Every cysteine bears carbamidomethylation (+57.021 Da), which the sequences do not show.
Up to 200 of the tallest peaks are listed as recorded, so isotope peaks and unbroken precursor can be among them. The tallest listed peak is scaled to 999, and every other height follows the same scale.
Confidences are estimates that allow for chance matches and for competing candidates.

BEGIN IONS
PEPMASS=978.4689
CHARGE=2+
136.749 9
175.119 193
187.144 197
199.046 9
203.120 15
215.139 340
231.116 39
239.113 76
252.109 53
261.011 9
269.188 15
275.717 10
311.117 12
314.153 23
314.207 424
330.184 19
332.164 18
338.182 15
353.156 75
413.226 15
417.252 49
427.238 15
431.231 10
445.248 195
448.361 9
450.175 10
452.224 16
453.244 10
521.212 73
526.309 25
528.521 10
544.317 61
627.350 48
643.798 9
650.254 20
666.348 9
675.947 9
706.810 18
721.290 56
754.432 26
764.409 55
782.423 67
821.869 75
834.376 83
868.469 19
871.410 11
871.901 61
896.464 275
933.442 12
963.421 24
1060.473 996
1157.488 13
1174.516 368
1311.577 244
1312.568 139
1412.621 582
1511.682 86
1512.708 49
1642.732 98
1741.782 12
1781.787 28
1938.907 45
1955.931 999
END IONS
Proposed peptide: TIVMVTHNPELAEACDR - 0.99
Molecular formula: C81H134N24O28S2
Calculated mass: 1954.9241 Da
Share of listed intensity explained: 93%
Bonds covered: 14 of 16
Protein's organism: Nitrososphaera viennensis
Labelled peaks: 175.119 -> y1, 450.175 -> y3, 521.212 -> y4, 650.254 -> y5, 721.290 -> y6, 834.376 -> y7, 963.421 -> y8, 1060.473 -> y9, 1174.516 -> y10, 1311.577 -> y11, 1412.621 -> y12, 706.810 -> y12^2, 1511.682 -> y13, 1642.732 -> y14, 821.869 -> y14^2, 871.410 -> y15^2, 215.139 -> b2, 314.207 -> b3, 445.248 -> b4, 544.317 -> b5, 782.423 -> b7, 896.464 -> b8, 1157.488 -> y10-17, 427.238 -> b4-18, 526.309 -> b5-18, 627.350 -> b6-18, 764.409 -> b7-18, 187.144 -> a2, 417.252 -> a4, 754.432 -> a7, 868.469 -> a8, 1955.931 -> prec, 203.120 -> int(VM-28), 231.116 -> int(VM), 239.113 -> int(TH), 252.109 -> int(HN), 314.153 -> int(MVT-18), 330.184 -> int(VMV), 332.164 -> int(MVT), 338.182 -> int(VTH), 353.156 -> int(THN), 431.231 -> int(VMVT), 452.224 -> int(VTHN)

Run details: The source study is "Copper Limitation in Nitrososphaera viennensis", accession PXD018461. The sample material stems from Nitrososphaera viennensis EN76. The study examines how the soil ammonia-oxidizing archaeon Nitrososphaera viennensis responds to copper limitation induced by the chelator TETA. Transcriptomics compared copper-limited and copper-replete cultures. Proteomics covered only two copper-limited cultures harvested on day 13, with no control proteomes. The digestion used trypsin. The mass spectrometer was Q Exactive Plus. Multiply charged fragments may be listed at their singly charged m/z, since the data were charge-deconvoluted.